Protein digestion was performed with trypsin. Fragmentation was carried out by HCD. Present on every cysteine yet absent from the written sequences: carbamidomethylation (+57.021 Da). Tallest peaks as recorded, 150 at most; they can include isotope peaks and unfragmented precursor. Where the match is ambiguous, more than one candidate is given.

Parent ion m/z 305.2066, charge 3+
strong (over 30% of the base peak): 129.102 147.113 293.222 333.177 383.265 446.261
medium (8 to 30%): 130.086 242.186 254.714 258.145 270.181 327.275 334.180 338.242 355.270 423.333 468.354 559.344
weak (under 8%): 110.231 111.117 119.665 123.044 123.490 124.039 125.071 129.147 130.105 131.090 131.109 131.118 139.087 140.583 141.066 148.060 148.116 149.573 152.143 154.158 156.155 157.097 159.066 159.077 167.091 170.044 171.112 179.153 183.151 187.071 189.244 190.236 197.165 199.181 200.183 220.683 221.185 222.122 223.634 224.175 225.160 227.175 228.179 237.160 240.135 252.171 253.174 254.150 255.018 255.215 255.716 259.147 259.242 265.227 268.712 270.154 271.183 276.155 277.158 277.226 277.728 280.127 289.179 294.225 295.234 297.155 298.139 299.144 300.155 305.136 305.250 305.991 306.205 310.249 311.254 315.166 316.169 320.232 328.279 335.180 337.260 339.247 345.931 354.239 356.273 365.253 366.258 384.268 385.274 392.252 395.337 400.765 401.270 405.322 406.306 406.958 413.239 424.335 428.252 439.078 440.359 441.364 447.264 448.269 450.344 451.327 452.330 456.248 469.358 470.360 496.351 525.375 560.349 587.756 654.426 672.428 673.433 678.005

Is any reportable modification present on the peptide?
No modifications to list.

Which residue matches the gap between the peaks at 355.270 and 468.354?
That is a gap of 113.084, so it matches leucine or isoleucine (L/I) (residue mass 113.084).

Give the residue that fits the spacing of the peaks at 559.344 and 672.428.
They sit 113.084 apart, and that matches leucine or isoleucine (L/I) (residue mass 113.084).

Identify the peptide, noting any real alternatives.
{"LKLLLGEK": "99%"}

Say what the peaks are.
129.102  y1-18
130.086  y1-17
130.105  y1-18 iso1
131.090  y1-17 iso1
131.109  y1-18 iso2
147.113  y1
148.116  y1 iso1
159.077  GE-28 internal
167.091  y3^2
171.112  LG internal
187.071  GE internal
199.181  LL-28 internal
200.183  LL-28 internal iso1
223.634  y4^2
224.175  b2-18
225.160  b2-17
227.175  LL internal
228.179  LL internal iso1
242.186  b2
258.145  y2-18
259.147  y2-18 iso1
276.155  y2
277.158  y2 iso1
300.155  LGE internal
315.166  y3-18
316.169  y3-18 iso1
327.275  a3
328.279  a3 iso1
333.177  y3
334.180  y3 iso1
335.180  y3 iso2
337.260  b3-18
338.242  b3-17
339.247  b3-17 iso1
355.270  b3
356.273  b3 iso1
392.252  y7-17^2
400.765  y7^2
401.270  y7^2 iso1
413.239  LLGE internal
428.252  y4-18
440.359  a4
441.364  a4 iso1
446.261  y4
447.264  y4 iso1
448.269  y4 iso2
450.344  b4-18
451.327  b4-17
452.330  b4-17 iso1
468.354  b4
469.358  b4 iso1
470.360  b4 iso2
559.344  y5
560.349  y5 iso1
672.428  y6
673.433  y6 iso1